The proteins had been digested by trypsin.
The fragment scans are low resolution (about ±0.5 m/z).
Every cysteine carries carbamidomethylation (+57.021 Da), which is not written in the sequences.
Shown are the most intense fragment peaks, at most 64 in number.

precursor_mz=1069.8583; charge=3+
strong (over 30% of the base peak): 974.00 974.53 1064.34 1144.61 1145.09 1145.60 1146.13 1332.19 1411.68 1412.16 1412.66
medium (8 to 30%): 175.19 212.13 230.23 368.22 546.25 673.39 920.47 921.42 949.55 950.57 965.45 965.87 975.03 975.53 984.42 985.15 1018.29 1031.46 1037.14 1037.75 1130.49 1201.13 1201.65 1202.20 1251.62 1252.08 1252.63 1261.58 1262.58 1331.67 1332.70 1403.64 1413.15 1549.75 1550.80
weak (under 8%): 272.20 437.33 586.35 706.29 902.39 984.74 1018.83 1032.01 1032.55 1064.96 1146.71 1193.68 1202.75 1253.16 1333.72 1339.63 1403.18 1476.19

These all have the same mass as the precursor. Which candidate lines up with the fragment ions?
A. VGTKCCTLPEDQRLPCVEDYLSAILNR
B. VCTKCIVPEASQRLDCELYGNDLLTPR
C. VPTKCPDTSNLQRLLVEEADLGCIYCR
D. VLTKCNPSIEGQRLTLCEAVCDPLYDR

Result: A, VGTKCCTLPEDQRLPCVEDYLSAILNR.

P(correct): 0.99
Interpreted peaks:
175.19 y1
586.35 y5
673.39 y6
949.55 y8
1193.68 y10
1549.75 y13
974.00 y16 2+
1031.46 y17 2+
1144.61 y19 2+
1201.13 y20 2+
1252.08 y21 2+
1331.67 y22 2+
1412.16 y23 2+
1476.19 y24 2+
984.42 y24 3+
1037.14 y26 3+
546.25 b5
706.29 b6
920.47 b8
1261.58 b11
1130.49 b19 2+
1403.64 b24 2+
272.20 y2-NH3
368.22 b4-H2O
902.39 b8-H2O
230.23 a3
965.45 y16-NH3 2+ or y16-H2O 2+
921.42 b8 iso1
950.57 y8 iso1
1262.58 b11 iso1
1550.80 y13 iso1